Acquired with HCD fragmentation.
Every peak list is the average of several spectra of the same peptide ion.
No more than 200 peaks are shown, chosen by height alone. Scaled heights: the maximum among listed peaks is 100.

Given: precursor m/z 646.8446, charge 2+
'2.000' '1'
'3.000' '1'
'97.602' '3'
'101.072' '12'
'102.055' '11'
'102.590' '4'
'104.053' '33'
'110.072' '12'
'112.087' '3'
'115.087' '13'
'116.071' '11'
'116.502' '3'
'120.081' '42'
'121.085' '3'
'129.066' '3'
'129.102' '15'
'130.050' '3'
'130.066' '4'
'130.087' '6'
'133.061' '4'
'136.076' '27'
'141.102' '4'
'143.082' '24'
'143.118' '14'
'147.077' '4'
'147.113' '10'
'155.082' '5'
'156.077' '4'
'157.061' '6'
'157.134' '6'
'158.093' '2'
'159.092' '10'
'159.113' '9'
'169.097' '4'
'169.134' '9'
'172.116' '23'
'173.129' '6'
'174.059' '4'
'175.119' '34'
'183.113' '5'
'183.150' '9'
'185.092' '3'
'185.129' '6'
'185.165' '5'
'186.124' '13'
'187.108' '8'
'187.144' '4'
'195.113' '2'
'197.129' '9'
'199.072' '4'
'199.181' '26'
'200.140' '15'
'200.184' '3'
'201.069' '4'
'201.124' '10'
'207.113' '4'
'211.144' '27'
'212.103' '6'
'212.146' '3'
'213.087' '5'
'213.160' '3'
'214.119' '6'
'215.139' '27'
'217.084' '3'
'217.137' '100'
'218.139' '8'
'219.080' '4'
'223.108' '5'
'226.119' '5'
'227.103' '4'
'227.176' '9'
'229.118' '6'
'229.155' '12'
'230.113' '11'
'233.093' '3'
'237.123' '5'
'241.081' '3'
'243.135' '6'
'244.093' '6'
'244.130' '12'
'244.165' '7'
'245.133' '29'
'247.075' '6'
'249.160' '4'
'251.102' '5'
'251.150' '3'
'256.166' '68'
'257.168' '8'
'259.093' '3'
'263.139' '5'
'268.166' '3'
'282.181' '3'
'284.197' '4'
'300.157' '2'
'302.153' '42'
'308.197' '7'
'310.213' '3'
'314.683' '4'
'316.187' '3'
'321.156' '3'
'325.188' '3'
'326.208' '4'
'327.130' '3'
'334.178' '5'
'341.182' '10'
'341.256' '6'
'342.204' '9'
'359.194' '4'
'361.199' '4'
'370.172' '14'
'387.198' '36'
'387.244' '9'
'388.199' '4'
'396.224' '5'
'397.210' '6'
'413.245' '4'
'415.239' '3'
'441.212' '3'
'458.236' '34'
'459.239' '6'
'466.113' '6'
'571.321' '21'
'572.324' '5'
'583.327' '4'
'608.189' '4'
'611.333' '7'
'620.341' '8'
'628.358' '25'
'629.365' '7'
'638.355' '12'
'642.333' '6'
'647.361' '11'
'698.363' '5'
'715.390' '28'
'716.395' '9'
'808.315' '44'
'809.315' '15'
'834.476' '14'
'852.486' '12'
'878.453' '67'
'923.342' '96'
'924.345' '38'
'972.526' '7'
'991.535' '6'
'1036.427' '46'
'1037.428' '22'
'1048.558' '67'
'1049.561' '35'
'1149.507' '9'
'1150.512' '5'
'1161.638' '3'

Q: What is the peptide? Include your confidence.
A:
1. MIGIYSPGIWR [confident, 99%]

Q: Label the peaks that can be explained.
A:
ion	m/z
M immonium	104.053
R-NH3 immonium	112.087
Y immonium	136.076
y1-NH3	158.093
W immonium	159.092
y1	175.119
a2	217.137
a2 isotope	218.139
b2	245.133
internal-PGI	268.166
internal-IGI	284.197
b3	302.153
y5++	314.683
internal-GIY	334.178
y2	361.199
a4	387.244
b4	415.239
y5-NH3	611.333
y5	628.358
y5 isotope	629.365
y6-NH3	698.363
y6	715.390
y6 isotope	716.395
y7	878.453
y8	991.535
y9	1048.558
y9 isotope	1049.561
y10	1161.638